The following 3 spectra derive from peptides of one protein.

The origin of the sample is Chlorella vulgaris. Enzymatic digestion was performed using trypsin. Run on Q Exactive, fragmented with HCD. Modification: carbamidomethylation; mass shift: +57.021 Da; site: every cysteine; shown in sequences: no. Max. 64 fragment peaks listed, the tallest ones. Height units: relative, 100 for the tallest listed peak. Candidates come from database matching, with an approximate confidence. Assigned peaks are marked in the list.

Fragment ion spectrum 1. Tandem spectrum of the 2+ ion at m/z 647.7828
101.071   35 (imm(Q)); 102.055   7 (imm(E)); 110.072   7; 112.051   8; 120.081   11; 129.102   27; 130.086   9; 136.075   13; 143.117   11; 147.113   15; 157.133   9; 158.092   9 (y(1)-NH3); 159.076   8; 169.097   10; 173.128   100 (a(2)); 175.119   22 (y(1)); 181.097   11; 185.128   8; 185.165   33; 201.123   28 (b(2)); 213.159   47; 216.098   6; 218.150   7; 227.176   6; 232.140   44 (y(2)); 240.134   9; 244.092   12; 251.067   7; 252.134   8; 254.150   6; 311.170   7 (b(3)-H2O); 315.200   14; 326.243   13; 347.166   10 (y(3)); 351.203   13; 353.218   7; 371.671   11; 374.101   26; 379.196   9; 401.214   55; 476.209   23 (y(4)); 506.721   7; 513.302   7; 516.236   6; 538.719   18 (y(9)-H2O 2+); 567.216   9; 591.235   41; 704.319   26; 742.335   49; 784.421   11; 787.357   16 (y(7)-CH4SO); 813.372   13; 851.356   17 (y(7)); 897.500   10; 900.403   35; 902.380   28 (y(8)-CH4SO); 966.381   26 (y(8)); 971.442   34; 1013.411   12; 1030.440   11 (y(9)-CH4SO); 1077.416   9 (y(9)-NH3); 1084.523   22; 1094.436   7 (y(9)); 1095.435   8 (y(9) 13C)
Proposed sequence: SLQDM[Oxidation]LDEDGR - very strong, 99%

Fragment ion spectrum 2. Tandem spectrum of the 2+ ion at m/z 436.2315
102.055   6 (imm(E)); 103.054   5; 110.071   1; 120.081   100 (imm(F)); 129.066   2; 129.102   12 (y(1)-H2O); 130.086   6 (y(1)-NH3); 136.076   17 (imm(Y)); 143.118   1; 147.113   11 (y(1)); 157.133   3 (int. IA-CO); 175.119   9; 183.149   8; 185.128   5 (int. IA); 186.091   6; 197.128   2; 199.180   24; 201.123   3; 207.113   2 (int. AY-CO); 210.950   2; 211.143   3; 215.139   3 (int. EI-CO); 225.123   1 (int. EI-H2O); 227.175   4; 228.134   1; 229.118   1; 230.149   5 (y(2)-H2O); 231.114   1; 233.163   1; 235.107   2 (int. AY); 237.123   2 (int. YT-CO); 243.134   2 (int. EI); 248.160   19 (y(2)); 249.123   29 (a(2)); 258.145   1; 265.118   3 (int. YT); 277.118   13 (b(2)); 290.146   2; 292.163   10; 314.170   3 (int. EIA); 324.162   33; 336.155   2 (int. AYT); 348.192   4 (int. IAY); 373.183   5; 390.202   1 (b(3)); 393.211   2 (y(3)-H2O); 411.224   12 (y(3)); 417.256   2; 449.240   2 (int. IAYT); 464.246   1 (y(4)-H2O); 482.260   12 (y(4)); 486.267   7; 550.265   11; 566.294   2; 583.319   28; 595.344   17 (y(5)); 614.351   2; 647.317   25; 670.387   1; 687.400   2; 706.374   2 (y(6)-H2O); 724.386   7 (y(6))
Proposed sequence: FEIAYTK - very strong, 99%

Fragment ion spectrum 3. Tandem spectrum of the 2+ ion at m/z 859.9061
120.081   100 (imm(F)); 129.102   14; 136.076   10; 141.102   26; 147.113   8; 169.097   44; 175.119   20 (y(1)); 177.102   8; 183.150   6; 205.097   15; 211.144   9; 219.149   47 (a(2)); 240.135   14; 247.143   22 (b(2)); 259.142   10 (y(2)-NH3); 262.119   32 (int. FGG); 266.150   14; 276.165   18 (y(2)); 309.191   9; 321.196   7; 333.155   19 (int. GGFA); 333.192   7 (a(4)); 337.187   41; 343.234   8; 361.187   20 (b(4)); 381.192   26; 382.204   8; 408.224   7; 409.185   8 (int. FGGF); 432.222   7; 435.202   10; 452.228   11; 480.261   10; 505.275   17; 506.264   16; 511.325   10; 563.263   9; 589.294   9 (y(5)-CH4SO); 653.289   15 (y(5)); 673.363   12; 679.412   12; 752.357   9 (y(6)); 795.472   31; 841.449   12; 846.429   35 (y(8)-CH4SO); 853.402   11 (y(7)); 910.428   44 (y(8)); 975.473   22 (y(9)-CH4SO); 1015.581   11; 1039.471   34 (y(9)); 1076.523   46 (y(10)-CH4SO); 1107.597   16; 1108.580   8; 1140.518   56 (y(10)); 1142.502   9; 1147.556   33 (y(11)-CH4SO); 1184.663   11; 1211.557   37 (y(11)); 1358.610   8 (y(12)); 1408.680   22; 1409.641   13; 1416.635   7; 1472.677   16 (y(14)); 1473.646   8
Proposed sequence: VFGGFATEGTVM[Oxidation]TETR - very strong, 99%

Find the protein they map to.
SOUL heme-binding protein (D9Q98_000698, A0A9D4Z261).

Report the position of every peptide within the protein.
FEIAYTK (82-88), VFGGFATEGTVMTETR (167-182), SLQDMLDEDGR (183-193).

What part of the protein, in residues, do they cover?
Coverage: 34 of 232 residues, 15%.